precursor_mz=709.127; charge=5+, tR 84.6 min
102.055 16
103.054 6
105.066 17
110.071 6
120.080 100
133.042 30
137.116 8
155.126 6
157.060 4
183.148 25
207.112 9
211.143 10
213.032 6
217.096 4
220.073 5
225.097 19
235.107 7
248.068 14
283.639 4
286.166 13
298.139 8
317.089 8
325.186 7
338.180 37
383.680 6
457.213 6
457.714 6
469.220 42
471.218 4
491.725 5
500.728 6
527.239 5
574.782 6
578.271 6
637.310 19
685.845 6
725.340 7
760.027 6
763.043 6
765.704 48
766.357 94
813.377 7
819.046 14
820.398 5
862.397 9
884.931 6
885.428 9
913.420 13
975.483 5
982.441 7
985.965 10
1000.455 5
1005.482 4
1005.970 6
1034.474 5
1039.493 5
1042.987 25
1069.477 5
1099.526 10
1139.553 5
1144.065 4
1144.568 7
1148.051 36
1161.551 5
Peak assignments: imm(E) = 102.055 | imm(H) = 110.071 | imm(F) = 120.080 | imm(C(cam)) = 133.042 | int PL-CO = 183.148 | int FS-CO = 207.112 | int PL = 211.143 | int FS-H2O = 217.096 | int SC[Carbamidomethyl]-CO = 220.073 | b2 = 225.097 | int FS = 235.107 | int SC[Carbamidomethyl] = 248.068 | b5^2 = 283.639 | int PAE = 298.139 | int PLN = 325.186 | b3 = 338.180 | b7^2 = 383.680 | b8^2 = 457.213 | b8^2 iso1 = 457.714 | b4 = 469.220 | b9-H2O^2 = 491.725 | b9^2 = 500.728 | b6 = 637.310 | y18^3 = 765.704 | b7 = 766.357 | y19^3 = 819.046 | y12^2 = 820.398 | y13^2 = 884.931 | a8 = 885.428 | b8 = 913.420 | b9-H2O = 982.441 | y15^2 = 985.965 | b9 = 1000.455 | y16-NH3^2 = 1034.474 | y16^2 = 1042.987 | b10-H2O = 1069.477 | y17^2 = 1099.526 | y18^2 = 1148.051
Assignment: SHIMPAEFSSC[Carbamidomethyl]PLNSDEEVNKWLHFYEM[Oxidation]K
Confidence: 90%
Close rivals: -
Modified residues: carbamidomethylation on C11 and oxidation on M28
Monoisotopic mass: 3540.5788 Da
Intensity explained: 80%
Organism: Homo sapiens
Neutral mass: 3540.599 Da
Residues the ladder does not order: S1-H2, S15-D16, E18-K29

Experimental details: Derived from Homo sapiens. Cleaved with trypsin. Spectra were acquired by HCD fragmentation.